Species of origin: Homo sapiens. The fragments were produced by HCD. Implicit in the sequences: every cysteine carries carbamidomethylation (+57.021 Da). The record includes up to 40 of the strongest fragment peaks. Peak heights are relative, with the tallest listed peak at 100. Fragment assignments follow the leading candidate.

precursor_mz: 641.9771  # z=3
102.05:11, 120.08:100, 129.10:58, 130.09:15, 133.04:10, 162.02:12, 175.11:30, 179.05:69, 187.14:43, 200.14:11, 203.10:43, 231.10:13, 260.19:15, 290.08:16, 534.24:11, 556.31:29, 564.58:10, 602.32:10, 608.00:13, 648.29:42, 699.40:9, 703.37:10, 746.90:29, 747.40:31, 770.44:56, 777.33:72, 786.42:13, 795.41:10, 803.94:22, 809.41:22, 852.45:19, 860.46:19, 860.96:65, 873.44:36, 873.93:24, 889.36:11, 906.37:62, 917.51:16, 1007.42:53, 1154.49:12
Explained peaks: 179.05 (y1 +C) | 534.24 (y4 +RAQ) | 648.29 (y5 +N) | 777.33 (y6 +E) | 906.37 (y7 +E) | 1007.42 (y8 +T) | 1154.49 (y9 +F) | 699.40 (b7) | 770.44 (b8 +A) | 809.41 (b15++) | 873.44 (b16++ +Q) | 290.08 (y2-NH3) | 187.14 (a2) | 200.14 (internal KA) | 203.10 (internal TE-CO) | 231.10 (internal TE) | 102.05 (Imm-E) | 120.08 (Imm-F) | 133.04 (Imm-C(cam))
Top hit: TIKALDGAFTEENRAQC
Match confidence: secure
Also possible: nothing close
Mods: only the fixed ones | Precursor error: -3.2 ppm | Matched intensity: 60% | Backbone bonds with an ion: 9 of 16 | From protein: Talin-1 (TLN1, Q9Y490) | Protein positions: 1542-1558 | Species: Homo sapiens | Residues whose order the peaks leave open: T1-G7, R14-A15